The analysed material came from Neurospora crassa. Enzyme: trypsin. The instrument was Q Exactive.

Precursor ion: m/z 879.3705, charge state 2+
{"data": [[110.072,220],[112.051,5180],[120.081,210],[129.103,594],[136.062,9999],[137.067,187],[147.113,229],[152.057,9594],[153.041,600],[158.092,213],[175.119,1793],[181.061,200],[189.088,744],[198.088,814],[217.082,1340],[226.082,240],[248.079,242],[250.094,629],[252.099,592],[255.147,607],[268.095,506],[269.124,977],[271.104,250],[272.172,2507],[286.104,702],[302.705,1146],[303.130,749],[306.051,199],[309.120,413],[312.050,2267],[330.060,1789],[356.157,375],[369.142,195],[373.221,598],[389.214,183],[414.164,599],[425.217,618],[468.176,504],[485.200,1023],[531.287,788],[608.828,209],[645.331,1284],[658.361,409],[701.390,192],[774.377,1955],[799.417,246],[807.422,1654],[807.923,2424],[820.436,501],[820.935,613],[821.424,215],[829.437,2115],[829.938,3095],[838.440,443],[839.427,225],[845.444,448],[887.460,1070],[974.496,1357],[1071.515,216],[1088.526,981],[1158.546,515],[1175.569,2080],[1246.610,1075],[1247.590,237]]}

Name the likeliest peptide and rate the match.
SES[+79.9663]QASNSIENGTTPR
Conf.: probable, 95%

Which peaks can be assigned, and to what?
158.092 y1-NH3, 175.119 y1, 189.088 a2, 217.082 b2, 255.147 y2-NH3, 272.172 y2, 286.104 b3-H3PO4, 373.221 y3, 414.164 b4-H3PO4, 485.200 b5-H3PO4, 531.287 y5, 645.331 y6, 774.377 y7, 887.460 y8, 974.496 y9, 1071.515 y10-NH3, 1088.526 y10, 1158.546 y11-NH3, 1175.569 y11, 1246.610 y12

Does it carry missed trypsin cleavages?
No missed sites.

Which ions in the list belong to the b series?
b2.

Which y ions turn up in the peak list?
y1, y2, y3, y5, y6, y7, y8, y9, y10, y11 and y12.